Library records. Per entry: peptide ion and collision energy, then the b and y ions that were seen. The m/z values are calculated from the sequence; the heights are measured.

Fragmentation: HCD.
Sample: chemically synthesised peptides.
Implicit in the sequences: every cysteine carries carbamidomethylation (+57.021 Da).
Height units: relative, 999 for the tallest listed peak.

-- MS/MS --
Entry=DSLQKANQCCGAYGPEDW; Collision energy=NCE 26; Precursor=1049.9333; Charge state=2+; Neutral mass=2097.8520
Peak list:
205.097[75] y1
316.150[72] b3
320.124[119] y2
444.209[130] b4
546.219[784] y4
603.241[999] y5
631.766[51] b11^2
643.341[219] b6
667.285[83] b12^2
757.384[173] b7
766.304[492] y6
777.327[53] b14^2
885.442[190] b8
890.375[78] b16^2
892.362[58] y15^2
894.363[90] y8
947.888[57] b17^2
1045.473[69] b9
1054.393[98] y9
1205.504[76] b10
1214.424[64] y10
1333.562[196] b12
1496.626[229] b13
1553.647[81] b14

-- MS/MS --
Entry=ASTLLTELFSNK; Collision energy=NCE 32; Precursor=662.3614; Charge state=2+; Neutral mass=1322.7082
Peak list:
147.113[88] y1
159.076[92] b2
260.124[178] b3
261.156[178] y2
348.188[380] y3
373.208[173] b4
486.292[40] b5
495.256[343] y4
608.340[227] y5
737.383[275] y6
838.430[999] y7
951.515[797] y8
1064.599[251] y9
1165.646[65] y10

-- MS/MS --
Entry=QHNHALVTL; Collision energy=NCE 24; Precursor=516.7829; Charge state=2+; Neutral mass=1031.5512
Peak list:
132.102[104] y1
233.150[999] y2
266.125[26] b2
294.635[45] b5^2
332.218[96] y3
351.178[227] b6^2
400.712[451] b7^2
445.302[22] y4
451.236[532] b8^2
452.754[15] y8^2
588.264[60] b5
701.348[247] b6
767.441[35] y7
800.416[538] b7
901.464[51] b8

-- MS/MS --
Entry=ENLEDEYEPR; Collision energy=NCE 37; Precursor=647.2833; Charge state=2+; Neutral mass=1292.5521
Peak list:
175.119[144] y1
244.093[345] b2
272.172[999] y2
357.177[39] b3
401.214[80] y3
469.199[14] y7^2
486.219[4] b4
564.278[270] y4
601.246[3] b5
693.320[343] y5
808.347[494] y6
937.390[314] y7
1050.474[153] y8
1164.517[6] y9

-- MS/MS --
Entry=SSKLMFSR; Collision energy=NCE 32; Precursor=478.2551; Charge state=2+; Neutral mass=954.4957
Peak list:
175.071[104] b2
175.119[461] y1
262.151[65] y2
303.166[64] b3
391.223[188] y6^2
409.219[231] y3
416.250[121] b4
434.739[42] y7^2
540.260[883] y4
653.344[999] y5
781.439[195] y6

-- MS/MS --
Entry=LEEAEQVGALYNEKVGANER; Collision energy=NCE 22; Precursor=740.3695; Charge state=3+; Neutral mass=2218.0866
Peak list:
175.119[27] y1
243.134[594] b2
372.177[176] b3
443.214[117] b4
508.760[37] y9^2
546.263[56] y5
572.256[91] b5
590.291[83] y10^2
645.331[46] y6
646.833[114] y11^2
682.352[111] y12^2
700.315[101] b6
710.863[999] y13^2
760.397[440] y14^2
799.383[154] b7
824.426[354] y15^2
888.947[364] y16^2
924.466[332] y17^2
927.442[31] b9
988.987[706] y18^2
1053.509[132] y19^2